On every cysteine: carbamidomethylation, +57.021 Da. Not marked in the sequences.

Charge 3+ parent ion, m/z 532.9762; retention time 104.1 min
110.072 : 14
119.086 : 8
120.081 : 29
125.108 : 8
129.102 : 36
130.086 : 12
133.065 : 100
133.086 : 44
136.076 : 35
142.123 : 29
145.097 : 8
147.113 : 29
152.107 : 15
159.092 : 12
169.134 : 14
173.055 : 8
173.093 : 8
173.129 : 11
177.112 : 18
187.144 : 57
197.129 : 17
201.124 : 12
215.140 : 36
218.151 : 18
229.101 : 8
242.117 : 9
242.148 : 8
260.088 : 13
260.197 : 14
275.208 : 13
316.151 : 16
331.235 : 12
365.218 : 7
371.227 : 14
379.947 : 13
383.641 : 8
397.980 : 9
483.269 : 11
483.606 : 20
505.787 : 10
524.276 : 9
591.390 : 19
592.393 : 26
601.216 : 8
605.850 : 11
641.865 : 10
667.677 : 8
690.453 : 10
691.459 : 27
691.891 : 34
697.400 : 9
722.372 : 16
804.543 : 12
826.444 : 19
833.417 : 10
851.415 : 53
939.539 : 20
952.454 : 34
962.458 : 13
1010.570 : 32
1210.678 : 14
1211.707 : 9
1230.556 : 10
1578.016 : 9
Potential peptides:
  LTTASIALEQFFKK, 90%
Mods: none | Chemical formula: C75H121N17O21 | Theoretical neutral mass: 1595.8923 Da | Mass error: +9.1 ppm | Matched intensity: 32% | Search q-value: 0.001 | Precursor neutral mass: 1595.907 Da | Order not fixed by the main ion series: L1-T2, T3-A4, S5-I6, Q10-F12
Fragment assignments: 187.144 a2 | 129.102 y1-H2O | 215.140 b2 | 691.891 y12(2+) | 1010.570 y8 | 147.113 y1 | 120.081 imm. F | 939.539 y7 | 826.444 y6 | 197.129 b2-H2O | 1210.678 y10 | 275.208 y2 | 130.086 y1-NH3 | 605.850 y10(2+) | 505.787 y8(2+) | 697.400 y5

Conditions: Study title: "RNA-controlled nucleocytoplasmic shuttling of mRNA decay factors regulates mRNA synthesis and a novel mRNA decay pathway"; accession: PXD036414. The sample originates from Saccharomyces cerevisiae. Sample details: treatment: anti-FLAG pull-down (bait Xrn1-FLAG); extract: SDS-PAGE in-gel tryptic digest. The enzyme used for digestion was trypsin. Recorded with HCD fragmentation (instrument: Q Exactive).